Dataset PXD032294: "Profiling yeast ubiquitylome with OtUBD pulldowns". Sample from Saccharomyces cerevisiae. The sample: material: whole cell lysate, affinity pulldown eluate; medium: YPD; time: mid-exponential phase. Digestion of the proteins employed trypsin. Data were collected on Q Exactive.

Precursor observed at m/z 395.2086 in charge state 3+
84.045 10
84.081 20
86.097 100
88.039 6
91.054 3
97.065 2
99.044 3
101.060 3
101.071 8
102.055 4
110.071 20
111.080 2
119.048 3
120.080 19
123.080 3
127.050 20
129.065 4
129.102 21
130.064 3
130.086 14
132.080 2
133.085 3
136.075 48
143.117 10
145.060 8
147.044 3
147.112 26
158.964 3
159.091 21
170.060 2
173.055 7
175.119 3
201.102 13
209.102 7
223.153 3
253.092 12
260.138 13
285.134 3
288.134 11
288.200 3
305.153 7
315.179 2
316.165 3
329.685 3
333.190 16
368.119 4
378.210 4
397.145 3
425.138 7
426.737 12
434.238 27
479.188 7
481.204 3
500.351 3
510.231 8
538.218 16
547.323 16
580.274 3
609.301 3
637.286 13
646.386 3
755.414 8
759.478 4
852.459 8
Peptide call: GDDHLVITWK (confidence 99%)
Mods: none; Elemental formula: C54H82N14O16; Precursor error: +0.5 ppm; Backbone bonds with an ion: 7 of 9; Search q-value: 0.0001; From protein: Transcription elongation factor SPT6 (SPT6, P23615); Protein positions: 1287-1296; Protein's organism: Saccharomyces cerevisiae; Order not shown by the fragments: G1-D2, D3-H4
Peak annotations:
84.081  immonium K-NH3
86.097  immonium L/I
88.039  immonium D
110.071  immonium H
129.102  y1-H2O
130.086  y1-NH3
145.060  a2
147.112  y1
159.091  immonium W
173.055  b2
253.092  internal DH
260.138  internal TW-CO
288.134  internal TW
315.179  y5-NH3 2+
316.165  y2-NH3
333.190  y2
368.119  internal DDH
397.145  a4
425.138  b4
434.238  y3
481.204  internal DDHL
510.231  a5
538.218  b5
547.323  y4
637.286  b6
646.386  y5
759.478  y6